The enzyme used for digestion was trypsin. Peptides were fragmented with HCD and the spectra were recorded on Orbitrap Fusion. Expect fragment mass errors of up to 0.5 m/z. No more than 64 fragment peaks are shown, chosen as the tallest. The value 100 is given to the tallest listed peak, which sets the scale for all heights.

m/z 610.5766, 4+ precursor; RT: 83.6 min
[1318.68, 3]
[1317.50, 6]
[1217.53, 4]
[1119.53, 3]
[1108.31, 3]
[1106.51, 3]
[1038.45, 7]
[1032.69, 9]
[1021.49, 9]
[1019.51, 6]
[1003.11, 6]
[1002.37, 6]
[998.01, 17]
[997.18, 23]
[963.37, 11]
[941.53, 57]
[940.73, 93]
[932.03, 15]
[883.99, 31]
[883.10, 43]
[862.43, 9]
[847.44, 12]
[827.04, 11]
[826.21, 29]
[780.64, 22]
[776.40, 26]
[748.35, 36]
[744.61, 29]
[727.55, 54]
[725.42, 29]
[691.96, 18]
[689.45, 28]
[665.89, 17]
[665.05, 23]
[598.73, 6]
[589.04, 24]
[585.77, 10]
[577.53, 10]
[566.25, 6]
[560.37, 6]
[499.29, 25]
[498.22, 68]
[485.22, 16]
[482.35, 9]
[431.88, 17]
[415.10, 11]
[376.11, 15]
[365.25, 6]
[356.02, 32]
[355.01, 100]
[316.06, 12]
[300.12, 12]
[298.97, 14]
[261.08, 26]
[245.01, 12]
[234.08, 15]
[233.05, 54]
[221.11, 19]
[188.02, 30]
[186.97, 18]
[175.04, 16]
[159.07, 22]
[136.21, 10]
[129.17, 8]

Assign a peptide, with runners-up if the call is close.
MEDALDNYVIRGVTHNIPLLR
Est. probability: 99%
Other candidates: nothing close

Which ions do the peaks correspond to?
136.21 -> Imm-Y, 175.04 -> y1, 233.05 -> a2, 261.08 -> b2, 376.11 -> b3, 431.88 -> y7^2+, 482.35 -> y8^2+, 498.22 -> y4, 499.29 -> y4 13C, 589.04 -> y15^3+, 665.05 -> y17^3+, 689.45 -> b12^2+, 725.42 -> y6, 727.55 -> y19^3+, 744.61 -> y13^2+, 826.21 -> y14^2+, 862.43 -> y7, 883.10 -> y15^2+, 940.73 -> y16^2+, 963.37 -> y8, 997.18 -> y17^2+, 1032.69 -> y18^2+, 1119.53 -> y10